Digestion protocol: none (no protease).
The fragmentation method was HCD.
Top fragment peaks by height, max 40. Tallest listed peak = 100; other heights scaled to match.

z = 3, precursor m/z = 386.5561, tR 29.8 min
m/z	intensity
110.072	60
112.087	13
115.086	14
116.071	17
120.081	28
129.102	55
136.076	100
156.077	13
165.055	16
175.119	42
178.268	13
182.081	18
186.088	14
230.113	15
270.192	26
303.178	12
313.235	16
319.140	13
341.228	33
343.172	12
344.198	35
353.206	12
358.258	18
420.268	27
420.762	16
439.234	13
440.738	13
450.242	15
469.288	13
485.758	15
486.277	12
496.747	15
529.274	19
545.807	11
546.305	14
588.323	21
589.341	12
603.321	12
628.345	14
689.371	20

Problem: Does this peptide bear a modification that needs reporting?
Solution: No, none.

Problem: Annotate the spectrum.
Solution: y1 (182.08), y2 (319.14), y4 (588.32), y5 (689.37), b2 (270.19), b3 (341.23), b4 (469.29), b7++ (420.27), a3 (313.24), int QT (230.11), immonium H (110.07), immonium R-NH3 (112.09), immonium Y (136.08)

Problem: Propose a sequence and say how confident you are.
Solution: RLAQTLRHY, 0.99

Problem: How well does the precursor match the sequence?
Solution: m/z (calc) = 386.5561; error = 0.0 ppm.

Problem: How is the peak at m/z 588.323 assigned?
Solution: The peak at m/z 588.323 comes from y4, that is, the last 4 residues (LRHY), charge 1+.

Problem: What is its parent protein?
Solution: Sorting nexin-17 (SNX17, Q15036), residues 261 to 269.

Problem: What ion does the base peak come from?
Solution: mz=136.076; ion=immonium Y; description=the immonium ion of tyrosine